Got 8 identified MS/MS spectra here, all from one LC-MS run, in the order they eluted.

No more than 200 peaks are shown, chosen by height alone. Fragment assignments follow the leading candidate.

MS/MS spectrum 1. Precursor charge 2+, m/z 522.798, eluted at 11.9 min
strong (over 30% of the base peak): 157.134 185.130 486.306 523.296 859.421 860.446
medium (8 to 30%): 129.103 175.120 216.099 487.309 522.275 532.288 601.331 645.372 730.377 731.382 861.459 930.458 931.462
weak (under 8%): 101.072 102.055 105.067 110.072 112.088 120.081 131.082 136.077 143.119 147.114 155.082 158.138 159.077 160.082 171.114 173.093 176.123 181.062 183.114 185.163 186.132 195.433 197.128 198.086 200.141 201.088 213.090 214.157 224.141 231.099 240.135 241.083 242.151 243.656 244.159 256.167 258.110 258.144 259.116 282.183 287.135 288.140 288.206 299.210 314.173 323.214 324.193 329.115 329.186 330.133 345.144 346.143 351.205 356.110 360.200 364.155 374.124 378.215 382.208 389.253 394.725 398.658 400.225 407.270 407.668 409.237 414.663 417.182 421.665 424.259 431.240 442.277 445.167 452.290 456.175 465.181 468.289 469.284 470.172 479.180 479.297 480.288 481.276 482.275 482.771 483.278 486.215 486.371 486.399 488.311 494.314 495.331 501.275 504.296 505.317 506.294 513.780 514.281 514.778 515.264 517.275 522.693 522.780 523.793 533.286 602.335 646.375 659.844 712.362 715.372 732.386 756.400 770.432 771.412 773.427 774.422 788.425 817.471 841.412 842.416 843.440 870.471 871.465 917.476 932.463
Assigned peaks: 101.072 -> imm Q; 112.088 -> imm R-NH3; 157.134 -> a2+; 158.138 -> a2+ M+1; 175.120 -> y1+; 176.123 -> y1+ M+1; 185.130 -> b2+; 186.132 -> b2+ M+1; 287.135 -> internal TAN; 329.186 -> internal ISQ; 360.200 -> y3+; 378.215 -> y7-H2O++; 382.208 -> b4-H2O+; 400.225 -> b4+; 431.240 -> y4+; 514.281 -> precursor-NH3++; 514.778 -> precursor-NH3++ M+1; 515.264 -> y5-NH3+; 532.288 -> y5+; 533.286 -> y5+ M+1; 645.372 -> y6+; 646.375 -> y6+ M+1; 756.400 -> y7-NH3+; 773.427 -> y7+; 843.440 -> y8-NH3+; 870.471 -> b9+
Possible sequences:
  AISQLTANAR, probability 99%
Modified residues: none; Theoretical neutral mass: 1043.5724 Da; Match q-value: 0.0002
Another precursor seems to contribute: LAEEDPTIR (2+, m/z 522.27): 288.206 -> y2+; 314.173 -> b3+; 389.253 -> y3+; 486.306 -> y4+; 601.331 -> y5+; 730.377 -> y6+; 859.421 -> y7+; 930.458 -> y8+

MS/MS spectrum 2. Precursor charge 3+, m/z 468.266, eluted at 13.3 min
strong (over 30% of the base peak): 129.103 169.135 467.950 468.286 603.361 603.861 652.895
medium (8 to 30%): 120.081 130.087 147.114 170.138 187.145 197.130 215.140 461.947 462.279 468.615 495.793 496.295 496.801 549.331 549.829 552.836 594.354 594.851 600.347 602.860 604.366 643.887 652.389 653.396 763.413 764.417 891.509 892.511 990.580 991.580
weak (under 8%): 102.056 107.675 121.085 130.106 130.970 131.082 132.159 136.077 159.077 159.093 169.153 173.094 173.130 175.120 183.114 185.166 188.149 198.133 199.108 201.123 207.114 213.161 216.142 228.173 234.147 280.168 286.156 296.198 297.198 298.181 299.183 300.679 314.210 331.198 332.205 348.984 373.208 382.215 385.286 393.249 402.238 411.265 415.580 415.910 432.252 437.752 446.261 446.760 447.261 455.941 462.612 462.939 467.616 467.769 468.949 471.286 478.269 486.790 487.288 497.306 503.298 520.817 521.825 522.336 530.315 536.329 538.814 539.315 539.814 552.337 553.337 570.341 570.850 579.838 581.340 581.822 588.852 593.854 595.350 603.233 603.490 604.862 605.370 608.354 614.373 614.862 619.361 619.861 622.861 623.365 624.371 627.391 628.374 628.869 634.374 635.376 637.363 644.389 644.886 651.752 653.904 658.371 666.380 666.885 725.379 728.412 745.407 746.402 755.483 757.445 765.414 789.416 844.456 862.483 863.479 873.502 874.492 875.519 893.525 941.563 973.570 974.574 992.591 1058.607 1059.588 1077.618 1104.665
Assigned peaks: 120.081 -> imm F; 121.085 -> imm F M+1; 131.082 -> a2+; 159.077 -> b2+; 159.093 -> imm W; 234.147 -> y2+; 402.238 -> y4+; 415.580 -> y11+++; 415.910 -> y11+++ M+1; 471.286 -> y8++; 520.817 -> y9++; 549.331 -> y10++; 549.829 -> y10++ M+1; 622.861 -> y11++; 623.365 -> y11++ M+1; 627.391 -> y6+; 666.380 -> y12++; 666.885 -> y12++ M+1; 755.483 -> y7+; 941.563 -> y8+
Possible sequences:
  ASFGVWKPKPAKS, probability 90%
Modified residues: none; Theoretical neutral mass: 1401.7769 Da; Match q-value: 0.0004
Another precursor seems to contribute: PVTLVKERFPSK (3+, m/z 467.62): 147.114 -> y1+; 197.130 -> b2+; 331.198 -> y3+; 411.265 -> b4+; 478.269 -> y4+; 634.374 -> y5+; 763.413 -> y6+; 891.509 -> y7+; 990.580 -> y8+

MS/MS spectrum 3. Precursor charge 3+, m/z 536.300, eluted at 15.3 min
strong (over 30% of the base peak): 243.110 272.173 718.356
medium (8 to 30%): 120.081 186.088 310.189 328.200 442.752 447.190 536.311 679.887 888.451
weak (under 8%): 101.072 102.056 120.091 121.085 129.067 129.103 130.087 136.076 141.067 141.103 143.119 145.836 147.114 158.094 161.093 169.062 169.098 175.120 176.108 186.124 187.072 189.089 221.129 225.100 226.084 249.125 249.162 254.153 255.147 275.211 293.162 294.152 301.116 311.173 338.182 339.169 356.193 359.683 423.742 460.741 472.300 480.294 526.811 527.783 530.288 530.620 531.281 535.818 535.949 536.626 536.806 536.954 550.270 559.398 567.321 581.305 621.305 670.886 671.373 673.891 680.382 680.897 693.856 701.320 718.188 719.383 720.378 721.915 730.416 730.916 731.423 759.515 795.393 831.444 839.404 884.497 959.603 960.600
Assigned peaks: 102.056 -> imm E; 120.081 -> imm F; 121.085 -> imm F M+1; 129.103 -> y1-H2O+; 130.087 -> y1-NH3+; 147.114 -> y1+; 221.129 -> a2+; 249.125 -> b2+; 275.211 -> y2+; 559.398 -> y5+; 670.886 -> y13-H2O++; 671.373 -> y13-NH3++; 679.887 -> y13++; 730.416 -> y14++; 730.916 -> y14++ M+1; 731.423 -> y14++ M+2; 759.515 -> y7+; 959.603 -> y9+; 960.600 -> y9+ M+1
Possible sequences:
  FTGENVAETVGKVKK, probability 90%
Modified residues: none; Theoretical neutral mass: 1605.8726 Da; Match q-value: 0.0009
Another precursor seems to contribute: GQGIPAYDPR (2+, m/z 537.27): 175.120 -> y1+; 186.088 -> b2+; 243.110 -> b3+; 272.173 -> y2+; 356.193 -> b4+; 550.270 -> y4+; 621.305 -> y5+; 718.356 -> y6+; 831.444 -> y7+

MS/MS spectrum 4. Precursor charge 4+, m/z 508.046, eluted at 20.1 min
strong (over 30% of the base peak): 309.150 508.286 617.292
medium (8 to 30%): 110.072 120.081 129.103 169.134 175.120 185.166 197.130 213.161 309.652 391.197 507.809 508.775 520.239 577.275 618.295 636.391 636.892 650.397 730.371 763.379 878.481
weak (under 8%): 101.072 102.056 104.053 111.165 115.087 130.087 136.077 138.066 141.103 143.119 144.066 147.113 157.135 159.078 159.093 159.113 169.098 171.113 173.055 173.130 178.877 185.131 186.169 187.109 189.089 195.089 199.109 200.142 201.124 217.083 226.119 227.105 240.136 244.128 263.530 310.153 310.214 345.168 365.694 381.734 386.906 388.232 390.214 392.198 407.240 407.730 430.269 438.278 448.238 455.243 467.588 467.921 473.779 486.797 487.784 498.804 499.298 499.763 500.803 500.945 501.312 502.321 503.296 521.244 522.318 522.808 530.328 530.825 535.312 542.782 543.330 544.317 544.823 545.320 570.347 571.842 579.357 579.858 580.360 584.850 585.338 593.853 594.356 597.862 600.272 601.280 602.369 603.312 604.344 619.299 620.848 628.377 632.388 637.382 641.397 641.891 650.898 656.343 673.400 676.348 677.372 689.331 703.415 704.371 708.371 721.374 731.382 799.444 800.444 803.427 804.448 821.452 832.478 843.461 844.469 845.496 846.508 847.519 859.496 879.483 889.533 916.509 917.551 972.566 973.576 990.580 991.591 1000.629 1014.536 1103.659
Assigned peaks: 102.056 -> imm E; 110.072 -> imm H; 159.113 -> internal VS-CO; 169.098 -> internal VS-H2O; 169.134 -> internal PV-CO; 171.113 -> internal TP-CO; 175.120 -> y1+; 185.166 -> a2+; 186.169 -> a2+ M+1; 187.109 -> internal VS; 189.089 -> internal ES-CO; 195.089 -> internal HG; 197.130 -> internal PV; 199.109 -> internal TP; 213.161 -> b2+; 217.083 -> internal ES; 227.105 -> internal PE; 309.150 -> y5++; 309.652 -> y5++ M+1; 310.153 -> y5++ M+2; 310.214 -> internal PVL; 365.694 -> y6++; 391.197 -> y3+; 392.198 -> y3+ M+1; 520.239 -> y4+; 521.244 -> y4+ M+1; 535.312 -> b11-H2O++; 544.317 -> b11++; 544.823 -> b11++ M+1; 545.320 -> b11++ M+2; 584.850 -> b12-H2O++; 585.338 -> b12-NH3++; 593.853 -> b12++; 594.356 -> b12++ M+1; 617.292 -> y5+; 641.397 -> b13-H2O++; 650.397 -> b13++; 650.898 -> b13++ M+1; 730.371 -> y6+; 843.461 -> y7+; 844.469 -> y7+ M+1; 889.533 -> b9+; 972.566 -> b10-H2O+; 973.576 -> b10-H2O+ M+1; 990.580 -> b10+; 991.591 -> b10+ M+1
Possible sequences:
  LVSPHGGKLTPVLLPESER, probability 99%
Modified residues: none; Theoretical neutral mass: 2028.1368 Da; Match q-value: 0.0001
Another precursor seems to contribute: M[+15.9949]KDLNAASVEAAMR (3+, m/z 508.25): 448.238 -> y4+; 618.295 -> b5+; 676.348 -> y6+; 689.331 -> b6+; 763.379 -> y7+

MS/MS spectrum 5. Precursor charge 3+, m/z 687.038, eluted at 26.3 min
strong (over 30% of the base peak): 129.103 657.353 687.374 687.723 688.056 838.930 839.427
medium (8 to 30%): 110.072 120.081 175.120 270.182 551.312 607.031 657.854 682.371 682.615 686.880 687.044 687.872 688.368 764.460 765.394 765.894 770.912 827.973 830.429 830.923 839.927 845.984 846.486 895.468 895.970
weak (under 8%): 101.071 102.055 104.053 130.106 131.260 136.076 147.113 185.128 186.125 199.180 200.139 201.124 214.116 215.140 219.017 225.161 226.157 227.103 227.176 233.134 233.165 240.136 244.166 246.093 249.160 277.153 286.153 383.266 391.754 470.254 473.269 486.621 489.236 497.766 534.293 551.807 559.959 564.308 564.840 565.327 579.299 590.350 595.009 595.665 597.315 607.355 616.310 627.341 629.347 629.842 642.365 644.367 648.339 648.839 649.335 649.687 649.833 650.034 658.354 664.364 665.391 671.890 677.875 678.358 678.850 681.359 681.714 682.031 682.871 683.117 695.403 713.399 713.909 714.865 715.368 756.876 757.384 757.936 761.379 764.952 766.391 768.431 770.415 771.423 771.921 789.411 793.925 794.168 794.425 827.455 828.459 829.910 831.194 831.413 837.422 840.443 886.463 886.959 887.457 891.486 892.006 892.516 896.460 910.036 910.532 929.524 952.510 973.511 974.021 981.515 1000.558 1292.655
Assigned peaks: 102.055 -> imm E; 120.081 -> imm F; 129.103 -> a2+; 130.106 -> a2+ M+1; 175.120 -> y1+; 270.182 -> b3+; 286.153 -> y2-H2O+; 383.266 -> b4+; 551.312 -> y9++; 597.315 -> y15+++; 657.353 -> y11++; 657.854 -> y11++ M+1; 658.354 -> y11++ M+2; 681.359 -> precursor-NH3+++; 687.044 -> precursor+++; 714.865 -> y12++; 715.368 -> y12++ M+1; 756.876 -> y13-NH3++; 757.384 -> y13-NH3++ M+1; 765.394 -> y13++; 765.894 -> y13++ M+1; 766.391 -> y13++ M+2; 838.930 -> y14++; 839.427 -> y14++ M+1; 839.927 -> y14++ M+2; 886.463 -> y15-H2O++; 886.959 -> y15-H2O++ M+1; 887.457 -> y15-H2O++ M+2; 895.468 -> y15++; 895.970 -> y15++ M+1
Possible sequences:
  GVIIFTDPDSVGERIRER, probability 90%
Modified residues: none; Theoretical neutral mass: 2058.0858 Da; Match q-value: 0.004

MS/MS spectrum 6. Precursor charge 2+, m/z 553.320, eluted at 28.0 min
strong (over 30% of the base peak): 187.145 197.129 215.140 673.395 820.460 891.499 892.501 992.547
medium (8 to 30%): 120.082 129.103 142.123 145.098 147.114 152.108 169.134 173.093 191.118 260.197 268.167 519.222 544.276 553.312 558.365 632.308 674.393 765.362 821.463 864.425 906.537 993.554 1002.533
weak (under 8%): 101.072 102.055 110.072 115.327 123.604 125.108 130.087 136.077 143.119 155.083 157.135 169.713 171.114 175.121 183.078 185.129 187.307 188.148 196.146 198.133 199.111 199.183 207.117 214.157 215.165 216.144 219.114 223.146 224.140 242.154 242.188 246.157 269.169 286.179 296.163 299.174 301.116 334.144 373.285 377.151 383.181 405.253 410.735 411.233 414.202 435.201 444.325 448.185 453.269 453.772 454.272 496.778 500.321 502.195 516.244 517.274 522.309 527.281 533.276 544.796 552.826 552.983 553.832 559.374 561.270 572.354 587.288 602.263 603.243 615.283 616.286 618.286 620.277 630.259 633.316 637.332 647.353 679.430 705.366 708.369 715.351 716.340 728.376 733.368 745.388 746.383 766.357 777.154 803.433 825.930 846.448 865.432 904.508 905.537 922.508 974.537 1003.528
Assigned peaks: 120.082 -> imm F; 129.103 -> y1-H2O+; 130.087 -> y1-NH3+; 145.098 -> internal TA-CO; 147.114 -> y1+; 155.083 -> internal TA-H2O; 173.093 -> internal TA; 187.145 -> a2+; 188.148 -> a2+ M+1; 191.118 -> internal AF-CO; 197.129 -> b2-H2O+; 198.133 -> b2-H2O+ M+1; 215.140 -> b2+; 216.144 -> b2+ M+1; 219.114 -> internal AF; 242.188 -> y2-H2O+; 260.197 -> y2+; 268.167 -> b3-H2O+; 269.169 -> b3-H2O+ M+1; 286.179 -> b3+; 299.174 -> internal NAL; 301.116 -> internal DNA; 334.144 -> internal AFD; 373.285 -> y3+; 377.151 -> internal FDN; 410.735 -> y7++; 411.233 -> y7++ M+1; 414.202 -> internal DNAL; 444.325 -> y4+; 448.185 -> internal AFDN; 496.778 -> y9++; 558.365 -> y5+; 673.395 -> y6+; 674.393 -> y6+ M+1; 715.351 -> b7-H2O+; 803.433 -> y7-NH3+; 820.460 -> y7+; 846.448 -> b8+; 891.499 -> y8+; 892.501 -> y8+ M+1; 974.537 -> y9-H2O+; 992.547 -> y9+; 993.554 -> y9+ M+1
Possible sequences:
  LTAFDNALLK, probability 99%
Modified residues: none; Theoretical neutral mass: 1104.6179 Da; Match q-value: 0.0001
Another precursor seems to contribute: AITLADAIYR (2+, m/z 553.82): 175.121 -> y1+; 185.129 -> b2+; 522.309 -> y4+; 637.332 -> y5+; 708.369 -> y6+; 821.463 -> y7+; 922.508 -> y8+

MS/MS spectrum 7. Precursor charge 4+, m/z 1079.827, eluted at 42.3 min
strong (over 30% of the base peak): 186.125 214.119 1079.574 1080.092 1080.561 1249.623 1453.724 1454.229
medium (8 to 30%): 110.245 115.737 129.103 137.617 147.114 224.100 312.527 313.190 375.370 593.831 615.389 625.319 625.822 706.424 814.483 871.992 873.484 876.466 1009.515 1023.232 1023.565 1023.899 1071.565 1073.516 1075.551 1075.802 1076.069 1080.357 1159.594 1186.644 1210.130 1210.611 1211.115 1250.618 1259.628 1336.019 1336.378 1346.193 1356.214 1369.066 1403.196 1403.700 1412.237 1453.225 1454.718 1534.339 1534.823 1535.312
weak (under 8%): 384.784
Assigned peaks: 129.103 -> y1-H2O+; 147.114 -> y1+; 186.125 -> a2+; 214.119 -> b2+; 313.190 -> b3+; 615.389 -> y6+; 625.319 -> y11++; 625.822 -> y11++ M+1; 706.424 -> b13++; 876.466 -> y8+; 1023.232 -> b28+++; 1023.565 -> b28+++ M+1; 1023.899 -> b28+++ M+2; 1075.551 -> precursor-NH3++++; 1075.802 -> precursor-NH3++++ M+1; 1159.594 -> y20++; 1210.130 -> y21++; 1249.623 -> y11+; 1250.618 -> y11+ M+1; 1453.225 -> y26++; 1453.724 -> y26++ M+1; 1454.229 -> y26++ M+2; 1534.339 -> b28++
Possible sequences:
  NVVLDKKFGSPLITNDGVTIAREIELEDPFENM[+15.9949]GAQLVK, probability 90%
Modified residues: oxidation on M33; Theoretical neutral mass: 4315.2410 Da; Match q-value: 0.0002

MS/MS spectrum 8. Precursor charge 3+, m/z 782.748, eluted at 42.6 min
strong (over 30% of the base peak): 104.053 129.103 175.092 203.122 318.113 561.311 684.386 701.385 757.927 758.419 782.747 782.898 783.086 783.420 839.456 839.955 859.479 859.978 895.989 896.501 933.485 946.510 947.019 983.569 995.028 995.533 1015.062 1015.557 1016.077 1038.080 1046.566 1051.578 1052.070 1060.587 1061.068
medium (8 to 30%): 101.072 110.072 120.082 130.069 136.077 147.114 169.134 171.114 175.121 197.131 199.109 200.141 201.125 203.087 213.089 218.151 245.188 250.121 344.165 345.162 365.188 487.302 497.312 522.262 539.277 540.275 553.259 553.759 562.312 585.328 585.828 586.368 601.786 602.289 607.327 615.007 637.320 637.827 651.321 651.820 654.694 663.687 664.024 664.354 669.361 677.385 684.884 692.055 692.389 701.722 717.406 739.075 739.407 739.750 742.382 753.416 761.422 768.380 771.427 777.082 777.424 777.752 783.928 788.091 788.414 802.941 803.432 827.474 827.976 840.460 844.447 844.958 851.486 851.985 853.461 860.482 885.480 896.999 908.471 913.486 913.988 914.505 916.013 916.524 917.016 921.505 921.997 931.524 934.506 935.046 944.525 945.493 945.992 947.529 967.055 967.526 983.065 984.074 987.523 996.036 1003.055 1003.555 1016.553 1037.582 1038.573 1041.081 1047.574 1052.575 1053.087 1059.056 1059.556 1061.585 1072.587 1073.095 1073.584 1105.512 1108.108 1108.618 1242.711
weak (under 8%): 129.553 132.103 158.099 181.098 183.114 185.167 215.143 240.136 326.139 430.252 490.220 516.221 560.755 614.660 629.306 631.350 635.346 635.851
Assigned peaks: 101.072 -> imm Q; 104.053 -> imm M; 129.103 -> y1-H2O+; 147.114 -> y1+; 175.092 -> a2+; 200.141 -> y2-H2O+; 201.125 -> y2-NH3+; 203.087 -> b2+; 218.151 -> y2+; 318.113 -> b3+; 344.165 -> internal PVM[+15.9949]; 365.188 -> y3+; 497.312 -> y5-CH4SO+; 516.221 -> b5+; 561.311 -> y5+; 562.312 -> y5+ M+1; 629.306 -> b6+; 739.075 -> y20+++; 739.407 -> y20+++ M+1; 742.382 -> b7+; 761.422 -> y7+; 777.082 -> precursor-NH3+++; 782.747 -> precursor+++; 783.086 -> precursor+++ M+1; 802.941 -> y14++; 827.474 -> y15-CH4SO++; 827.976 -> y15-CH4SO++ M+1; 859.479 -> y15++; 859.978 -> y15++ M+1; 860.482 -> y15++ M+2; 914.505 -> y9-NH3+; 916.013 -> y16++; 931.524 -> y9+; 933.485 -> b17-NH3++; 1015.062 -> y18++; 1015.557 -> y18++ M+1; 1060.587 -> y10+; 1061.585 -> y10+ M+1; 1072.587 -> y19++; 1073.095 -> y19++ M+1; 1108.108 -> y20++; 1108.618 -> y20++ M+1
Possible sequences:
  MADPTIIQRIM[+15.9949]EAVSIPVM[+15.9949]AK, probability 99%
Modified residues: oxidation on M11 and oxidation on M19; Theoretical neutral mass: 2345.2157 Da; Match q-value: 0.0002
Another precursor seems to contribute: MVNIAMHGHNPVLSEMVVAAAR (3+, m/z 783.07): 175.121 -> y1+; 345.162 -> b3+; 487.302 -> y5+; 586.368 -> y6+; 1105.512 -> b10+

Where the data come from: The origin of the sample is Acididesulfobacillus acetoxydans. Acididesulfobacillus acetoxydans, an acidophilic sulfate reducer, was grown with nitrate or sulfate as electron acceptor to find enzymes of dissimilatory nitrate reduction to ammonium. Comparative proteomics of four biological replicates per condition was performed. Recorded for this sample: strain: DSM 29876; material: cells; medium: anoxic basal medium with glycerol and yeast extract; time: mid-exponential phase; treatment: sulfate as electron acceptor (20 mM sulfate). Proteolytic enzyme: trypsin. Data were collected with HCD fragmentation on Orbitrap Exploris 480.